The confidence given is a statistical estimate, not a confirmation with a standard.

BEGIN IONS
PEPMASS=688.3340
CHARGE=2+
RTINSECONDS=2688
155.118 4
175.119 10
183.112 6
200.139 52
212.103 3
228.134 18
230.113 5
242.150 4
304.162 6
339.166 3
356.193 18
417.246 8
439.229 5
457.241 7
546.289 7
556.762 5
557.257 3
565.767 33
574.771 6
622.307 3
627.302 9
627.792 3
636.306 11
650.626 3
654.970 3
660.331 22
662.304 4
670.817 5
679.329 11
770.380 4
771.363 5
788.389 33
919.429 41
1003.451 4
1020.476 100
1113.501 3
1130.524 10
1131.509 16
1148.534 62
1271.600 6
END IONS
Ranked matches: {"NLQTMQNELER": "99%"}
Explained intensity: 88%
Bond coverage: 9 of 10
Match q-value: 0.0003
Ions assigned:
175.119	y1
200.139	a2
212.103	internal QT-H2O
228.134	b2
230.113	internal QT
242.150	internal LQ
304.162	y2
339.166	b3-NH3
356.193	b3
417.246	y3
439.229	b4-H2O
457.241	b4
546.289	y4
565.767	y9-H2O++
574.771	y9++
622.307	y10-H2O++
660.331	y5
679.329	precursor-H2O++
770.380	y6-H2O
771.363	y6-NH3
788.389	y6
919.429	y7
1003.451	y8-NH3
1020.476	y8
1130.524	y9-H2O
1131.509	y9-NH3
1148.534	y9

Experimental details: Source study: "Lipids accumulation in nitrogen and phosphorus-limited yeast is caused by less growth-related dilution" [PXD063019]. The study's record names Yarrowia lipolytica and Rhodotorula toruloides. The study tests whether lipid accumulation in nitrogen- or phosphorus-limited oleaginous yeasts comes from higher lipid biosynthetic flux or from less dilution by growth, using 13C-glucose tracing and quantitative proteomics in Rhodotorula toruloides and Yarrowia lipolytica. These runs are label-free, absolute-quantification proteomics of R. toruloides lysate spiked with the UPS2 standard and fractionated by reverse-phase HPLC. Conditions of this sample: strain: IFO0880; material: cells; method: label-free data-dependent acquisition, Orbitrap Fusion Lumos. Protease: trypsin. How were the ions fragmented? By HCD.